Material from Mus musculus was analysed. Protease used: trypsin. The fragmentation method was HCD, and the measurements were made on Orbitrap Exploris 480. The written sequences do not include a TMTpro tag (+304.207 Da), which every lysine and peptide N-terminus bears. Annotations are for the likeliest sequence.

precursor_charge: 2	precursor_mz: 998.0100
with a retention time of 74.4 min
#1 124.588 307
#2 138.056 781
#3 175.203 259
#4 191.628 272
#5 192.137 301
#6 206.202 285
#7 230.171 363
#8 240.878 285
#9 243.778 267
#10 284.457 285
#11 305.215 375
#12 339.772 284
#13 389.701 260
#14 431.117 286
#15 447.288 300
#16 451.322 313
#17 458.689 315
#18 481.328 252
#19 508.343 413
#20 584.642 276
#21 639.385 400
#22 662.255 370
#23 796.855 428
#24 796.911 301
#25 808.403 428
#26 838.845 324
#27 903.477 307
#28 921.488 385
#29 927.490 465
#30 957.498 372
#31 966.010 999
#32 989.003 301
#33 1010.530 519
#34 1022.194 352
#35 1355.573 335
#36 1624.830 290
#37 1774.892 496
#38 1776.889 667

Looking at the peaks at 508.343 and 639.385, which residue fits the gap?
gap=131.042; residue=methionine (M); residue mass=131.040

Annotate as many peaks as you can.
451.322 is y1 +K, 508.343 is y2 +G, 639.385 is y3 +M, 927.490 is y6 +SSN, 808.403 is b5, 921.488 is b6 +I, 1010.530 is y7-CH4SO, 903.477 is b6-H2O, 966.010 is precursor-CH4SO 2+, 989.003 is precursor-H2O 2+, 305.215 is intact tag

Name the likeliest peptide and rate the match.
SEGETIM[Oxidation]SSNMGK
Reliability: 0.99

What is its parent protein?
Coatomer subunit delta (Arcn1, Q5XJY5), residues 244 to 256.

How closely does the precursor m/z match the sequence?
The calculated m/z comes out at 998.0046, for an error of +5.4 ppm.

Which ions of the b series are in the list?
b5 and b6.